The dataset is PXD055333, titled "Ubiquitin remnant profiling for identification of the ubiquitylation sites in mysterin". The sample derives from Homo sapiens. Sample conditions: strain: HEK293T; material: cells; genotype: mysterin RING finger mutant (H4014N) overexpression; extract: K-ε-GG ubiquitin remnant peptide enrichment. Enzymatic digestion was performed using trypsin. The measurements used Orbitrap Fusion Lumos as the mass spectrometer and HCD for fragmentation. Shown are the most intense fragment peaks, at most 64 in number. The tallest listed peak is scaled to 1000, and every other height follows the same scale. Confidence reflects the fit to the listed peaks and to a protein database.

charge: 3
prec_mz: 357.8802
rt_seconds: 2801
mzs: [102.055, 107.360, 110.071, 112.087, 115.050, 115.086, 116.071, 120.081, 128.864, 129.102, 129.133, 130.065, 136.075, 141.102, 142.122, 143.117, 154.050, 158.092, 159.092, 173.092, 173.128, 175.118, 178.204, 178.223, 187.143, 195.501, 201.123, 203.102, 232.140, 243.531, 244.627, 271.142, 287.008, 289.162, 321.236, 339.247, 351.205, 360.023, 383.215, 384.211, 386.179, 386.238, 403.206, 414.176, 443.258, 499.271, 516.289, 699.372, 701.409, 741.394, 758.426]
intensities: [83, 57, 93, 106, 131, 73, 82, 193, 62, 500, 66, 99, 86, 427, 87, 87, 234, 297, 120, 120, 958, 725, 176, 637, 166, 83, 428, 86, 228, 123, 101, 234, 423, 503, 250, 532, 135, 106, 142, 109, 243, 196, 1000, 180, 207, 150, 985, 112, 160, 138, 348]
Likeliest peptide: LSLK[GG]LNGGR
Confidence: 0.99
Mods: a diglycine remnant of ubiquitin on K4; Calculated monoisotopic mass: 1070.6196 Da; Precursor error: -0.8 ppm; Explained intensity: 49%; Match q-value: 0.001; Source protein: Small nuclear ribonucleoprotein G (SNRPG, P62308); Position in protein: 17-25; Protein's organism: Homo sapiens; Order not shown by the fragments: L1-S2
Matched peaks: imm R-NH3 (112.087), internal GG (115.050), y1-NH3 (158.092), a2 (173.128), y1 (175.118), b2 (201.123), y2 (232.140), y3 (289.162), y4-NH3 (386.179), y4 (403.206), internal SLK[GG] (443.258), y5 (516.289), y6-NH3 (741.394), y6 (758.426)